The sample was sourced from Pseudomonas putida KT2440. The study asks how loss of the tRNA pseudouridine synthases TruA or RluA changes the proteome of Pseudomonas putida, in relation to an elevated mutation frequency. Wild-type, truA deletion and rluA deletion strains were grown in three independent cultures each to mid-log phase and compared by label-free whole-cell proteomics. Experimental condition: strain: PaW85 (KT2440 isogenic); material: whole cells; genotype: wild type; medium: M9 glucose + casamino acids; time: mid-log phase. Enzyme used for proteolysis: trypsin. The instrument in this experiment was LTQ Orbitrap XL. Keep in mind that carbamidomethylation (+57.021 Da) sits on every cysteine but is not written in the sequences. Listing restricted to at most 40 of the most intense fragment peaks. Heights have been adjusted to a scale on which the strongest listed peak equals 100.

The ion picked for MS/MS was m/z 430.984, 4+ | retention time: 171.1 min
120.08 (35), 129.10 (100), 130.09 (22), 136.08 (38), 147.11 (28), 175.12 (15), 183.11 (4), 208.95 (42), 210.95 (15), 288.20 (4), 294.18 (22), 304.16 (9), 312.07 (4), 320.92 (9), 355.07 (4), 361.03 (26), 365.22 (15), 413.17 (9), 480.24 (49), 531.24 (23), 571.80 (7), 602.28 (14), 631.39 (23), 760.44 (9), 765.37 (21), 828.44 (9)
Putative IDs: {"KASEDALLKDAVDAFK": 0.99}
Formula: C76H125N19O26 | Calculated mass: 1719.9043 Da | Source protein: DUF541 domain-containing protein (PP_0886, Q88PG4) | Residues: 150-165 | Protein's organism: Pseudomonas putida | Order taken from the database: K1-D5, D10-A11
What each peak is:
120.08: imm. F
129.10: y1-H2O
130.09: y1-NH3
147.11: y1
183.11: y3++
294.18: y2
365.22: y3
480.24: y4
531.24: b5
571.80: b11++
602.28: b6
765.37: y7
828.44: b8